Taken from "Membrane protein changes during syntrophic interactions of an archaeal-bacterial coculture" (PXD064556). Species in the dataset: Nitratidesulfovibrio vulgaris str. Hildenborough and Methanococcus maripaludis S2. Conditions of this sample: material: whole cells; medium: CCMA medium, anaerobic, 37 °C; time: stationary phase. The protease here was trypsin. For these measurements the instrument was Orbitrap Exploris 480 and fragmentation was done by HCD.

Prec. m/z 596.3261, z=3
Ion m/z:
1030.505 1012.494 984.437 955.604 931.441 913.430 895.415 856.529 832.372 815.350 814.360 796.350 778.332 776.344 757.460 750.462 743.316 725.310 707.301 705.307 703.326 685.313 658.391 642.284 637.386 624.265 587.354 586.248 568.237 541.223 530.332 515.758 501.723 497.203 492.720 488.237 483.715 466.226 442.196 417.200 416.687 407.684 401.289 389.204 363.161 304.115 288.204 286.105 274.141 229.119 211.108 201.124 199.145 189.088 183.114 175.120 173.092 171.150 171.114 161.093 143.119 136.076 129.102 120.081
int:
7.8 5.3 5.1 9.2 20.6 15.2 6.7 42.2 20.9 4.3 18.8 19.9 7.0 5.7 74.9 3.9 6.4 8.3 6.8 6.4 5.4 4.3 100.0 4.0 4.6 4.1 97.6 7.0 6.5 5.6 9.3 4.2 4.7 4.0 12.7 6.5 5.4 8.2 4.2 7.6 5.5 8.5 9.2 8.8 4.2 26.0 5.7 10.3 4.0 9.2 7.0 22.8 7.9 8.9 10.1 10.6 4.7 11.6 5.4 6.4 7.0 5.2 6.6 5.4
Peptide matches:
  EVGDGTTTAVVVAGELLR (high, 99%)
Molecular formula: C76H131N21O28 | Theoretical neutral mass: 1785.9472 Da | Intensity explained: 66% | Backbone bonds with an ion: 10 of 17 | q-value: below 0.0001 | Neutral mass: 1785.956 Da
Identified fragments: {"143.12": "AV-CO internal", "171.11": "AV internal", "171.15": "VV-CO internal", "173.09": "TA internal", "175.12": "y1", "199.15": "VV internal", "201.12": "a2", "211.11": "b2-H2O", "229.12": "b2", "274.14": "TTA internal", "288.20": "y2", "401.29": "y3", "530.33": "y4", "541.22": "b6-H2O", "587.35": "y5", "658.39": "y6", "757.46": "y7", "814.36": "b9-H2O", "832.37": "b9", "856.53": "y8", "913.43": "b10-H2O", "931.44": "b10", "955.60": "y9", "1012.49": "b11-H2O", "1030.51": "b11"}